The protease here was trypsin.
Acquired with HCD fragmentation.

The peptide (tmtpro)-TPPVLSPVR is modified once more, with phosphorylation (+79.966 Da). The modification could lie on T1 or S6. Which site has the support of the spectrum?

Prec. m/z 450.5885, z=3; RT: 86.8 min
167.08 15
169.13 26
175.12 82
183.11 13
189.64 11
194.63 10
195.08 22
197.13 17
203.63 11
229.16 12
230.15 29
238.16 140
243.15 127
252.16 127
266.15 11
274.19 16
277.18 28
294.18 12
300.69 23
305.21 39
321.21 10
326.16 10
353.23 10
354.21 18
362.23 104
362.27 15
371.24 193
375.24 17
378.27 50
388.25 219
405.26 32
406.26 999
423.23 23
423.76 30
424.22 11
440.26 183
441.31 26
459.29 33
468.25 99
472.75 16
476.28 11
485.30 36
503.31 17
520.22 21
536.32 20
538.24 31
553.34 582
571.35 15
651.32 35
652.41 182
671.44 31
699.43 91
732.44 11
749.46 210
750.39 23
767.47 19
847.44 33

The assignment to S6 agrees with b1 at 406.26, y5 at 651.32 and b4 at 699.43, while the assignment to T1 does not. (tmtpro)-TPPVLS(ph)PVR, modified at S6.

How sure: near certain, 99%
Peak annotations:
175.12 → y1
274.19 → y2
371.24 → y3
538.24 → y4
651.32 → y5
326.16 → y5 2+
750.39 → y6
847.44 → y7
424.22 → y7 2+
472.75 → y8 2+
406.26 → b1
503.31 → b2
699.43 → b4
353.23 → y3-H2O
354.21 → y3-NH3
440.26 → y4-H3PO4
520.22 → y4-H2O
553.34 → y5-H3PO4
277.18 → y5-H3PO4 2+
652.41 → y6-H3PO4
749.46 → y7-H3PO4
375.24 → y7-H3PO4 2+
423.76 → y8-H3PO4 2+
485.30 → b2-H2O
378.27 → a1
671.44 → a4
169.13 → int(PV-CO)
197.13 → int(PV)
294.18 → int(PPV)
305.21 → whole tag